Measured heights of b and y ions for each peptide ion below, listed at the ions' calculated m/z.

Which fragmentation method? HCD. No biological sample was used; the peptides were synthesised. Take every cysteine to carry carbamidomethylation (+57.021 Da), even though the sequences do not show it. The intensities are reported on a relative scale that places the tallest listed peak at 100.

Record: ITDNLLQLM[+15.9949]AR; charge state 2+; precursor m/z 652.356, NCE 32
175.119:53 "y1"
215.139:55 "b2"
246.156:13 "y2"
330.166:9 "b3"
393.191:15 "y3"
444.209:35 "b4"
506.276:50 "y4"
634.334:79 "y5"
747.418:100 "y6"
974.545:18 "y8"
1089.572:24 "y9"
1190.620:18 "y10"

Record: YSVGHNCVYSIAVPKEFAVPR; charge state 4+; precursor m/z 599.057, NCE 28
175.119:22 "y1"
251.103:26 "b2"
409.666:24 "b7^2+"
442.277:12 "y4"
459.200:13 "b8^2+"
472.272:82 "y8^2+"
521.806:30 "y9^2+"
557.324:67 "y10^2+"
589.346:14 "y5"
613.866:26 "y11^2+"
657.382:92 "y12^2+"
682.019:49 "y18^3+"
715.042:67 "y19^3+"
718.388:20 "y6"
738.914:76 "y13^2+"
744.053:100 "y20^3+"
818.325:17 "b7"
917.393:27 "b8"
925.485:16 "y16^2+"
943.536:64 "y8"

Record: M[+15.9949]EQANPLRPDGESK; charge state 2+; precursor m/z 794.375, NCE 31
147.113:14 "y1"
234.145:50 "y2"
277.085:18 "b2"
405.144:57 "b3"
420.209:37 "y4"
476.181:19 "b4"
590.224:17 "b5"
632.289:64 "y6"
656.336:18 "y12^2+"
956.462:46 "b8"
998.527:100 "y9"
1112.569:43 "y10"
1168.542:27 "b10"
1183.607:45 "y11"
1311.665:18 "y12"
1354.606:24 "b12"

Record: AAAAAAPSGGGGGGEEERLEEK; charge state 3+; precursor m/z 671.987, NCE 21
143.081:6 "b2"
147.113:1 "y1"
214.119:13 "b3"
276.155:1 "y2"
285.156:16 "b4"
356.193:21 "b5"
427.230:24 "b6"
524.283:1 "b7"
668.336:1 "b9"
673.813:1 "y13^2+"
702.323:2 "y14^2+"
745.840:2 "y15^2+"
748.840:1 "b18^2+"
794.366:100 "y16^2+"
829.884:33 "y17^2+"
865.403:30 "y18^2+"
900.922:10 "y19^2+"
936.440:7 "y20^2+"

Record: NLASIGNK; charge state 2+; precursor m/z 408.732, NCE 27
147.113:4 "y1"
228.134:24 "b2"
261.156:5 "y2"
299.171:8 "b3"
318.177:22 "y3"
351.711:1 "y7^2+"
431.261:10 "y4"
518.293:32 "y5"
556.309:1 "b6"
589.330:100 "y6"
702.414:5 "y7"

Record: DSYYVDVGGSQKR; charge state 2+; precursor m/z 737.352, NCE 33
175.119:16 "y1"
203.066:7 "b2"
303.214:2 "y2"
366.130:47 "b3"
366.212:4 "y7^2+"
423.725:5 "y8^2+"
431.272:3 "y3"
473.259:7 "y9^2+"
518.305:5 "y4"
529.193:19 "b4"
554.791:8 "y10^2+"
575.326:13 "y5"
628.261:4 "b5"
632.347:75 "y6"
636.323:6 "y11^2+"
679.839:3 "y12^2+"
731.416:51 "y7"
743.288:4 "b6"
846.443:100 "y8"
945.511:62 "y9"
1108.575:31 "y10"
1271.638:2 "y11"

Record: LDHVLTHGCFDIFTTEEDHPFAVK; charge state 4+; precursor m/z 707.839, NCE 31
147.113:59 "y1"
159.113:7 "y3^2+"
229.118:25 "b2"
246.181:13 "y2"
317.218:12 "y3"
349.703:17 "y6^2+"
366.177:36 "b3"
408.722:7 "b7^2+"
465.246:23 "b4"
471.738:9 "y8^2+"
517.248:15 "b9^2+"
536.259:15 "y9^2+"
561.340:44 "y5"
586.783:14 "y10^2+"
590.782:53 "b10^2+"
637.307:24 "y11^2+"
648.296:100 "b11^2+"
679.377:14 "b6"
704.838:47 "b12^2+"
710.841:18 "y12^2+"
717.326:14 "y18^3+"
767.383:35 "y13^2+"
788.704:15 "y20^3+"
789.023:12 "b20^3+"
813.425:19 "y7"
821.727:14 "y21^3+"
828.896:13 "b14^2+"
879.419:28 "b15^2+"
942.468:21 "y8"
1006.957:33 "y17^2+"
1071.510:16 "y9"
1172.558:17 "y10"

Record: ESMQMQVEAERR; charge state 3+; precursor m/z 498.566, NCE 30
166.114:3 "y2^2+"
175.119:7 "y1"
217.082:3 "b2"
266.154:5 "y4^2+"
330.675:6 "y5^2+"
331.220:8 "y2"
380.209:15 "y6^2+"
444.238:30 "y7^2+"
509.759:100 "y8^2+"
531.300:3 "y4"
573.788:70 "y9^2+"
639.308:35 "y10^2+"
660.342:2 "y5"
682.824:18 "y11^2+"
759.411:1 "y6"
1018.510:1 "y8"

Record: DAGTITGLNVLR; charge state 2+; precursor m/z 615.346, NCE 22
175.119:7 "y1"
187.071:7 "b2"
244.093:7 "b3"
288.203:6 "y2"
345.140:36 "b4"
386.737:1 "y7^2+"
387.271:3 "y3"
443.279:4 "y8^2+"
458.225:17 "b5"
493.803:3 "y9^2+"
501.314:13 "y4"
522.314:8 "y10^2+"
557.833:1 "y11^2+"
559.272:12 "b6"
614.398:7 "y5"
616.294:2 "b7"
671.420:47 "y6"
729.378:3 "b8"
772.468:100 "y7"
885.552:38 "y8"
942.489:2 "b10"
986.599:4 "y9"
1043.621:6 "y10"
1055.573:2 "b11"

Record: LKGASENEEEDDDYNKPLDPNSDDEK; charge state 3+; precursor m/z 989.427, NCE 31
147.113:6 "y1"
242.186:17 "b2"
276.155:18 "y2"
299.208:3 "b3"
370.245:4 "b4"
391.182:7 "y3"
457.277:4 "b5"
506.209:3 "y4"
565.254:7 "y10^2+"
586.320:5 "b6"
593.241:7 "y5"
629.302:6 "y11^2+"
700.362:3 "b7"
707.284:3 "y6"
716.789:7 "b13^2+"
767.855:7 "y13^2+"
804.337:100 "y7"
825.368:5 "y14^2+"
829.405:6 "b8"
855.342:3 "b15^2+"
882.882:4 "y15^2+"
919.364:16 "y8"
919.390:16 "b16^2+"
940.395:3 "y16^2+"
958.448:5 "b9"
967.916:3 "b17^2+"
1032.448:5 "y9"
1069.438:5 "y18^2+"
1081.972:16 "b19^2+"
1087.490:4 "b10"
1129.501:81 "y10"
1130.498:39 "b20^2+"
1190.980:4 "y20^2+"
1202.517:3 "b11"
1257.596:6 "y11"
1299.018:6 "y22^2+"
1317.544:5 "b12"
1334.536:3 "y23^2+"
1346.062:4 "b24^2+"
1363.047:17 "y24^2+"
1371.639:4 "y12"
1432.571:13 "b13"
1534.702:3 "y13"
1595.634:5 "b14"
1709.677:5 "b15"

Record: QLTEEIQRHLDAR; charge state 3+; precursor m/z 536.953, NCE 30
175.119:7 "y1"
242.150:5 "b2"
246.156:75 "y2"
306.167:2 "y5^2+"
361.183:3 "y3"
384.217:6 "y6^2+"
448.246:10 "y7^2+"
474.267:2 "y4"
504.789:18 "y8^2+"
569.310:25 "y9^2+"
611.326:3 "y5"
624.838:6 "b10^2+"
633.831:28 "y10^2+"
682.352:2 "b11^2+"
684.355:100 "y11^2+"
740.897:12 "y12^2+"

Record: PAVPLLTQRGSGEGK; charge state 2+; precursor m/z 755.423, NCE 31
147.113:5 "y1"
169.097:93 "b2"
204.134:11 "y2"
268.166:42 "b3"
333.177:1 "y3"
365.218:4 "b4"
390.198:3 "y4"
478.302:2 "b5"
516.775:4 "y10^2+"
534.252:2 "y6"
573.317:3 "y11^2+"
591.386:2 "b6"
621.844:100 "y12^2+"
653.859:1 "b13^2+"
671.378:22 "y13^2+"
682.370:2 "b14^2+"
690.353:8 "y7"
706.896:5 "y14^2+"
818.411:4 "y8"
919.459:17 "y9"
1032.543:14 "y10"
1145.627:6 "y11"
1242.680:99 "y12"
1306.711:2 "b13"
1341.749:3 "y13"
1363.733:1 "b14"
1412.786:2 "y14"